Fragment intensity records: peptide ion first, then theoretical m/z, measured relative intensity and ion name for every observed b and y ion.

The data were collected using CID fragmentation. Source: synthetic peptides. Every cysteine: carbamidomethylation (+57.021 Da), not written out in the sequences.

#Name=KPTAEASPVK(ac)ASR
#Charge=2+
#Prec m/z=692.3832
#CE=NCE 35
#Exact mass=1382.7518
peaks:
628.34 100 <y(12)++> / 857.48 76 <y(8)> / 786.45 68 <y(7)>
1158.61 68 <y(11)> / 699.41 59 <y(6)> / 1057.56 55 <y(10)>
986.53 47 <y(9)> / 1255.66 37 <y(12)> / 685.35 34 <b(7)>
598.32 31 <b(6)> / 226.15 28 <b(2)> / 527.28 21 <b(5)>
333.19 8 <y(3)> / 503.29 8 <y(4)> / 1051.58 8 <b(10)>
398.24 7 <b(4)> / 602.36 7 <y(5)> / 579.81 6 <y(11)++>
881.47 6 <b(9)> / 1122.62 6 <b(11)> / 262.15 4 <y(2)>
327.20 4 <b(3)> / 1209.65 4 <b(12)> / 299.66 2 <b(6)++>
350.21 2 <y(6)++> / 391.71 2 <b(8)++> / 429.25 2 <y(8)++>
561.81 2 <b(11)++> / 605.33 2 <b(12)++> / 782.40 2 <b(8)>

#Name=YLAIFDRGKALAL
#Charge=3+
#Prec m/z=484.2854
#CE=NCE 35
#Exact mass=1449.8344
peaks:
587.85 100 <y(11)++> / 277.15 12 <b(2)> / 552.33 7 <y(10)++>
644.39 6 <y(12)++> / 495.79 5 <y(9)++> / 348.19 3 <b(3)>
660.38 3 <b(12)++>

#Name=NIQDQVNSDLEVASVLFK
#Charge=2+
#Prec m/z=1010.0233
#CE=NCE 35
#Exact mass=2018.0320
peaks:
1321.70 100 <y(12)> / 896.46 71 <y(16)++> / 664.40 52 <y(6)>
1420.77 35 <y(13)> / 1207.66 33 <y(11)> / 698.35 31 <b(6)>
593.37 30 <y(5)> / 763.47 29 <y(7)> / 1663.85 27 <y(15)>
407.27 25 <y(3)> / 892.51 24 <y(8)> / 1120.62 22 <y(10)>
1355.64 20 <b(12)> / 1426.68 18 <b(13)> / 1256.58 13 <b(11)>
1548.83 13 <y(14)> / 1612.78 11 <b(15)> / 599.28 10 <b(5)>
506.33 9 <y(4)> / 812.39 9 <b(7)> / 1127.53 9 <b(10)>
1725.87 9 <b(16)> / 471.22 8 <b(4)> / 899.42 7 <b(8)>
953.00 7 <y(17)++> / 356.19 5 <b(3)> / 1513.71 5 <b(14)>
1791.91 5 <y(16)> / 294.18 3 <y(2)> / 1872.93 2 <b(17)>

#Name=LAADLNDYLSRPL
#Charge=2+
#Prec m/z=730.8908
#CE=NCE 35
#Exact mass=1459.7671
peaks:
665.34 100 <b(12)++> / 713.35 84 <b(7)> / 1232.63 60 <b(11)>
472.29 52 <y(4)> / 674.35 44 <y(12)++> / 585.37 38 <y(5)>
977.51 36 <y(8)> / 863.46 32 <y(7)> / 748.44 23 <y(6)>
616.82 21 <b(11)++> / 229.15 20 <y(2)> / 989.49 19 <b(9)>
385.26 17 <y(3)> / 638.83 16 <y(11)++> / 371.19 14 <b(4)>
598.32 14 <b(6)> / 876.41 14 <b(8)> / 1090.59 11 <y(9)>
484.28 10 <b(5)> / 1076.53 9 <b(10)> / 1205.62 8 <y(10)>
374.72 7 <y(6)++> / 603.31 7 <y(10)++> / 1276.65 7 <y(11)>
489.26 5 <y(8)++> / 545.80 5 <y(9)++> / 256.17 3 <b(3)>

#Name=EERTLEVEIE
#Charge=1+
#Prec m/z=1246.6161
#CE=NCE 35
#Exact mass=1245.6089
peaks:
1117.57 100 <y(9)> / 986.48 86 <b(8)> / 988.53 51 <y(8)>
1099.56 46 <b(9)> / 758.37 26 <b(6)> / 857.44 16 <b(7)>
629.33 5 <b(5)> / 415.19 3 <b(3)> / 516.24 3 <b(4)>

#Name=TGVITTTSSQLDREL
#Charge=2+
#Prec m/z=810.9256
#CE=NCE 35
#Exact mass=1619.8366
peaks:
745.38 100 <b(14)++> / 947.48 24 <y(8)> / 1250.62 24 <y(11)>
532.27 20 <y(4)> / 680.86 20 <b(13)++> / 1048.53 20 <y(9)>
860.45 19 <y(7)> / 1149.57 19 <y(10)> / 645.36 15 <y(5)>
682.36 15 <y(12)++> / 731.89 14 <y(13)++> / 773.42 12 <y(6)>
417.25 11 <y(3)> / 1204.61 10 <b(12)> / 1360.71 10 <b(13)>
761.40 9 <b(8)> / 674.37 8 <b(7)> / 1089.58 8 <b(11)>
976.49 7 <b(10)> / 371.23 6 <b(4)> / 258.14 5 <b(3)>
472.28 5 <b(5)> / 1363.71 5 <y(12)> / 573.32 4 <b(6)>
760.40 3 <y(14)++> / 575.29 2 <y(10)++> / 625.81 2 <y(11)++>
848.44 2 <b(9)> / 524.77 1 <y(9)++>

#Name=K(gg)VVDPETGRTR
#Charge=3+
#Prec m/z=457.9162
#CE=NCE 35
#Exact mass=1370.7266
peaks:
408.72 100 <y(7)++> / 556.31 21 <b(4)> / 515.77 20 <y(9)++>
295.67 6 <y(5)++> / 342.21 4 <b(2)> / 565.30 3 <y(10)++>
441.28 2 <b(3)> / 442.23 2 <b(7)++> / 466.23 1 <y(8)++>

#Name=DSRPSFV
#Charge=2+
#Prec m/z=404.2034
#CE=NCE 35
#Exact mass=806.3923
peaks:
690.32 100 <b(6)> / 449.24 68 <y(4)> / 359.17 65 <b(3)>
345.66 12 <b(6)++> / 265.15 11 <y(2)> / 543.25 11 <b(5)>
118.09 9 <y(1)> / 605.34 9 <y(5)> / 203.07 5 <b(2)>
346.69 4 <y(6)++> / 456.22 2 <b(4)> / 692.37 1 <y(6)>

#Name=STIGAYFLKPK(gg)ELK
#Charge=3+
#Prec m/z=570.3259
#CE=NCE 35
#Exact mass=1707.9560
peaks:
760.95 100 <y(12)++> / 704.40 81 <y(11)++> / 640.37 14 <y(9)++>
675.89 11 <y(10)++> / 558.84 10 <y(8)++> / 189.09 7 <b(2)>
728.43 6 <y(5)> / 725.39 5 <b(12)++> / 260.20 4 <y(2)>
428.77 3 <y(6)++> / 364.72 2 <y(5)++> / 430.23 2 <b(5)>
811.47 2 <y(13)++> / 485.31 1 <y(7)++>

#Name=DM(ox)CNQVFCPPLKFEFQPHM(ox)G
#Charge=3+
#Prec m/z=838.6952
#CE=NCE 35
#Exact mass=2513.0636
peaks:
875.91 100 <y(14)++> / 722.36 81 <y(12)++> / 802.37 68 <y(13)++>
925.44 59 <y(15)++> / 1126.51 47 <y(18)++> / 764.27 36 <b(6)>
1046.49 25 <y(17)++> / 989.47 20 <y(16)++> / 665.20 15 <b(5)>
1008.42 13 <y(8)> / 1071.37 13 <b(8)> / 457.19 12 <y(4)>
732.31 9 <y(6)> / 827.36 9 <b(13)++> / 568.76 8 <y(9)++>
753.83 8 <b(12)++> / 1029.45 8 <b(16)++> / 911.34 6 <b(7)>
423.10 5 <b(3)> / 537.14 5 <b(4)> / 585.24 5 <y(5)>
673.83 4 <y(11)++> / 1146.51 4 <b(18)++> / 263.07 3 <b(2)>
861.36 3 <y(7)> / 891.89 3 <b(14)++> / 1077.98 3 <b(17)++>
1136.52 3 <y(9)> / 1378.56 3 <b(11)> / 360.13 2 <y(3)>
504.72 2 <y(8)++> / 625.31 2 <y(10)++> / 965.42 2 <b(15)++>
1443.71 2 <y(12)> / 431.18 1 <y(7)++> / 1168.42 1 <b(9)>
1220.02 1 <b(19)++> / 1346.66 1 <y(11)>

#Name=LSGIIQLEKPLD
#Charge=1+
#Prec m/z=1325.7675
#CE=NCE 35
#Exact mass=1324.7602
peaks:
854.50 100 <b(8)> / 982.59 98 <b(9)> / 1192.73 57 <b(11)>
612.37 40 <b(6)> / 725.46 40 <b(7)> / 1125.65 28 <y(10)>
472.28 19 <y(4)> / 484.31 15 <b(5)> / 1079.65 13 <b(10)>
714.40 12 <y(6)> / 955.55 11 <y(8)> / 601.32 8 <y(5)>
1212.68 6 <y(11)> / 842.46 5 <y(7)> / 371.23 3 <b(4)>
1068.63 3 <y(9)>

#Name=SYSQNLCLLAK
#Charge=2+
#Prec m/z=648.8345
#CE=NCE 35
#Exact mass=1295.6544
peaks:
523.79 100 <y(9)++> / 1046.57 84 <y(9)> / 604.35 66 <y(5)>
831.48 55 <y(7)> / 717.43 37 <y(6)> / 605.32 31 <y(10)++>
444.32 25 <y(4)> / 1079.52 22 <b(9)> / 959.53 21 <y(8)>
251.10 18 <b(2)> / 331.23 17 <y(3)> / 1150.56 15 <b(10)>
218.15 14 <y(2)> / 853.35 14 <b(7)> / 693.32 13 <b(6)>
580.24 12 <b(5)> / 966.43 12 <b(8)> / 338.13 8 <b(3)>
466.19 6 <b(4)> / 480.27 6 <y(8)++> / 416.24 2 <y(7)++>
359.22 1 <y(6)++>

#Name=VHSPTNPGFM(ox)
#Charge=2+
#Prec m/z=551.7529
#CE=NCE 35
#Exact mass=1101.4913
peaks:
467.20 100 <y(4)> / 636.31 70 <b(6)> / 937.45 19 <b(9)>
421.22 10 <b(4)> / 581.24 7 <y(5)> / 313.12 6 <y(2)>
522.27 6 <b(5)> / 790.38 6 <b(8)> / 469.23 5 <b(9)++>
166.05 4 <y(1)> / 324.17 3 <b(3)> / 682.29 3 <y(6)>
237.13 2 <b(2)> / 370.14 2 <y(3)> / 733.36 2 <b(7)>
779.34 2 <y(7)> / 866.37 2 <y(8)>

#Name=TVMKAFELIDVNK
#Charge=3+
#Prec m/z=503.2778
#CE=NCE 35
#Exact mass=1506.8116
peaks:
475.25 100 <y(4)> / 489.27 82 <y(8)++> / 588.34 57 <y(5)>
460.26 55 <b(4)> / 404.21 28 <b(7)++> / 807.41 25 <b(7)>
517.29 23 <b(9)++> / 624.34 21 <b(11)++> / 415.73 16 <y(7)++>
681.36 16 <b(12)++> / 531.30 15 <b(5)> / 654.36 15 <y(11)++>
701.42 15 <y(6)> / 351.21 13 <y(6)++> / 574.80 13 <b(10)++>
920.49 13 <b(8)> / 201.12 12 <b(2)> / 678.36 11 <b(6)>
339.69 10 <b(6)++> / 360.22 10 <y(3)> / 703.89 9 <y(12)++>
261.16 8 <y(2)> / 294.67 8 <y(5)++> / 332.16 5 <b(3)>
830.46 4 <y(7)> / 147.11 3 <y(1)> / 524.79 3 <y(9)++>